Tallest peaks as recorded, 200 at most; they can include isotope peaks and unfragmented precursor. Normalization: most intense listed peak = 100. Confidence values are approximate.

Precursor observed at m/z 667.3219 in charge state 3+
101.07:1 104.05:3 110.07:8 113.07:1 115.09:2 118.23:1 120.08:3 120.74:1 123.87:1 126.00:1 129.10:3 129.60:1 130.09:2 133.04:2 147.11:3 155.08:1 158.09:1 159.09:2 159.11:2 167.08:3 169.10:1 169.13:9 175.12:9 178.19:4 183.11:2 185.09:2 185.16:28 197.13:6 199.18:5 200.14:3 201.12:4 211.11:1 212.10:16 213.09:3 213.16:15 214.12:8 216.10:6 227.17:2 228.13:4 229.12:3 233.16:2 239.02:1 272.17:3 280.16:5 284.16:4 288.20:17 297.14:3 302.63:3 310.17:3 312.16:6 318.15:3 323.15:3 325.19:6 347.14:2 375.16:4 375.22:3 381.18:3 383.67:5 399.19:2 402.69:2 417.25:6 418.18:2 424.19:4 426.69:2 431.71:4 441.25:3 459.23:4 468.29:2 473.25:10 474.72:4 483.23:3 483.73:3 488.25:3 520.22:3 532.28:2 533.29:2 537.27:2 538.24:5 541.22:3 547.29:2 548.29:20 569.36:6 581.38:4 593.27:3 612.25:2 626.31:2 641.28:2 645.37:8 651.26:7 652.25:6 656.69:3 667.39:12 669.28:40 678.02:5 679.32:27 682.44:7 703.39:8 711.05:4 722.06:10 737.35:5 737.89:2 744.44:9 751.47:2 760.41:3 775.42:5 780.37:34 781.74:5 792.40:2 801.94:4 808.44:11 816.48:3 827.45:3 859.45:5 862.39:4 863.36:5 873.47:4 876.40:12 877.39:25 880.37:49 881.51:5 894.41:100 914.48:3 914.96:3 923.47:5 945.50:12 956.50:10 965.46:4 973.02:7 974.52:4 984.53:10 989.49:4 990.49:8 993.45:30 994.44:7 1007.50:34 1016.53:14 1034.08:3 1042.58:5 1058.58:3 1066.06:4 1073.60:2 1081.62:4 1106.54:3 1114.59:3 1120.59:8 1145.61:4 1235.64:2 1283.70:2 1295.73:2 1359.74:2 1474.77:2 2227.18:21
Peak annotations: 101.07 -> a2, 104.05 -> immonium M, 110.07 -> immonium H, 158.09 -> a3, 175.12 -> y1, 199.18 -> internal LL-CO, 200.14 -> internal NL-CO, 212.10 -> internal PN, 216.10 -> internal TN, 227.17 -> internal LL, 228.13 -> internal NL, 288.20 -> y2, 323.15 -> b4, 325.19 -> internal PNL, 347.14 -> internal TNM, 383.67 -> b8^2, 417.25 -> y3, 424.19 -> b5, 520.22 -> b6-H2O, 538.24 -> b6, 548.29 -> y4, 641.28 -> a7, 651.26 -> b7-H2O, 652.25 -> b7-NH3, 669.28 -> b7, 679.32 -> y5, 780.37 -> y6, 876.40 -> y7-H2O, 877.39 -> y7-NH3, 880.37 -> b9, 894.41 -> y7, 965.46 -> a10, 989.49 -> y8-H2O, 993.45 -> b10, 1007.50 -> y8, 1106.54 -> b11, 1120.59 -> y9
Peptide call: GAGHTNMPNLLNTMMELR
Conf.: secure
Elemental formula: C82H138N26O26S3 | Calculated mass: 1998.9438 Da | Intensity explained: 50% | Backbone bonds with an ion: 14 of 17 | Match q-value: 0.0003 | Measured neutral mass: 1998.944 Da | Order taken from the database: G1-H4

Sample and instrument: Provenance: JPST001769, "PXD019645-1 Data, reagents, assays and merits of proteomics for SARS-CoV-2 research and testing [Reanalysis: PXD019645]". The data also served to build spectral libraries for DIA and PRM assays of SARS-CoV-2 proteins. Proteolytic enzyme: trypsin. Spectra were acquired on Orbitrap Fusion Lumos.